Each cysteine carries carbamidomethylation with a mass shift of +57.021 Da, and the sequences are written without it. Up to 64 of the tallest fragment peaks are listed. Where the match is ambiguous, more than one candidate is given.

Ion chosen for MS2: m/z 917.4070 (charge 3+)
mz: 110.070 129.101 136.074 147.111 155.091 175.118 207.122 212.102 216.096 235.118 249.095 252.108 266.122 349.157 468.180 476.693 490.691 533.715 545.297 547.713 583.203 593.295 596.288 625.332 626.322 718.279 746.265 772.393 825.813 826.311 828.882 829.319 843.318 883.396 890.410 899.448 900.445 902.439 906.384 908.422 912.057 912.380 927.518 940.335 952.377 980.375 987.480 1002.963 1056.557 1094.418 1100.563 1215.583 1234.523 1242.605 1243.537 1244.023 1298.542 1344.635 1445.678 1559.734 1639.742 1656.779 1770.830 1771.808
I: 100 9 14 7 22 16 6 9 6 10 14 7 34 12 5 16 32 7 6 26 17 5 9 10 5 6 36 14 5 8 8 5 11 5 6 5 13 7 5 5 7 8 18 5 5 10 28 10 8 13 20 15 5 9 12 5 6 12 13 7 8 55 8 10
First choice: HQSDDYPHNPNTEDLSQFSYTVR
Assignment confidence: high, 99%
Not ruled out: none
Mods: none; Theoretical neutral mass: 2749.2005 Da; Precursor error: -0.5 ppm; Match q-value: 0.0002; Residues whose order the peaks leave open: H1-Q2, S3-D4, S19-V22
Fragment annotation:
immonium H: 110.070
immonium Y: 136.074
y1: 175.118
internal PH-CO: 207.122
internal NP: 212.102
internal QS: 216.096
internal PH: 235.118
b2-NH3: 249.095
internal HN: 252.108
b2: 266.122
internal PHN: 349.157
b4: 468.180
b8(2+): 490.691
b9(2+): 547.713
b5: 583.203
y5: 625.332
b6: 746.265
y6: 772.393
b14(2+): 825.813
b14(2+) 13C: 826.311
y14(2+): 828.882
b7: 843.318
y7: 900.445
a8: 952.377
b8: 980.375
y8: 987.480
y17(2+): 1002.963
b9: 1094.418
y9: 1100.563
y10: 1215.583
y21-NH3(2+): 1234.523
y22-NH3(2+): 1298.542
y11: 1344.635
y12: 1445.678
y13: 1559.734
y14-NH3: 1639.742
y14: 1656.779
y15: 1770.830

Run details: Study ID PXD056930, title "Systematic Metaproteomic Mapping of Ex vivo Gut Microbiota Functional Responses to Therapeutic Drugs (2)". Sample conditions: organism: human gut metagenome; material: feces (ex vivo cultured gut microbiota). enzyme=trypsin. Instrument = Orbitrap Exploris 480; fragmentation = HCD.